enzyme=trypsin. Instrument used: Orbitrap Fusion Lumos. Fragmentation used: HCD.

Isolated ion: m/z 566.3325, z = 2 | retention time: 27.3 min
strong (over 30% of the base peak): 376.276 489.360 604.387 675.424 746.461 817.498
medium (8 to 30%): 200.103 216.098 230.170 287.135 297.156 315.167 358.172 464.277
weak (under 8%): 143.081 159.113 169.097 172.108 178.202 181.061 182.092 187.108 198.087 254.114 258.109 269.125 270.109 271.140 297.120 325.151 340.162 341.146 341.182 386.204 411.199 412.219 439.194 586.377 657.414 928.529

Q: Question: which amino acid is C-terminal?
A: Lysine, symbol K.

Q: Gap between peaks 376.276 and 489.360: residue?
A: The separation is 113.084, consistent with leucine or isoleucine (L/I) at residue mass 113.084.

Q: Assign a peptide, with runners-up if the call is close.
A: GSLGAAGELK[+229.1629]
Conf.: high
Other possibilities: nothing close

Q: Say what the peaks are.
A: y1 +K[+229.1629] 376.276, y2 +L 489.360, y4 +GE 675.424, y5 +A 746.461, y6 +A 817.498, b4 315.167, b5 +A 386.204, y4-H2O 657.414, b4-H2O 297.156, int. AA 143.081, int. GAA 200.103, int. AGE 258.109, intact tag 230.170

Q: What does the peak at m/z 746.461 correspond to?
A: Peak m/z 746.461 -> y5: the last 5 residues (AGELK), charge 1+.